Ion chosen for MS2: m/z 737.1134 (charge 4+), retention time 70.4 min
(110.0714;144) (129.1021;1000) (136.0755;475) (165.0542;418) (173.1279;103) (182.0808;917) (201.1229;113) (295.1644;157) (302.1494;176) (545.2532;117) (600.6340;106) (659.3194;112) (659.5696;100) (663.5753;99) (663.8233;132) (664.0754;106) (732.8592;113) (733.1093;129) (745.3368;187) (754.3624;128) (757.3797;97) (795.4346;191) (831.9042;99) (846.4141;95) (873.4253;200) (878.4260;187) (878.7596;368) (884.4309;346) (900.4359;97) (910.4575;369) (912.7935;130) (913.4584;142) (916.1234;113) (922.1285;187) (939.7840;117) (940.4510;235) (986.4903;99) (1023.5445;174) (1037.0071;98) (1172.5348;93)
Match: KTEADAEKTFEEKQGTEIDGRSISLY (confidence 0.90)
Molecular formula: C126H201N33O48
Matched intensity: 51%
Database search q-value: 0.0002
Source protein: Nucleolin (NCL, P19338)
Residues: 437-462
Observed mass: 2944.424 Da
Order taken from the database: T2-D5, A6-E7, F10-K13, Q14-E17, G20-S24
Labelled peaks:
Y immonium: 136.0755
internal SI-CO: 173.1279
y1: 182.0808
internal SI: 201.1229
y2: 295.1644
b5: 545.2532
precursor-NH3⁴⁺: 732.8592
precursor-NH3⁴⁺+i: 733.1093
b7: 745.3368
b13²⁺: 754.3624
y7: 795.4346
b8: 873.4253
b24³⁺: 884.4309
y8: 910.4575
b25³⁺: 922.1285
y25³⁺: 939.7840
y17²⁺: 986.4903
y9: 1023.5445
y18²⁺: 1037.0071

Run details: Sample origin: Homo sapiens. Digestion of the proteins employed chymotrypsin. Fragmentation by HCD; spectra measured on Q Exactive Plus.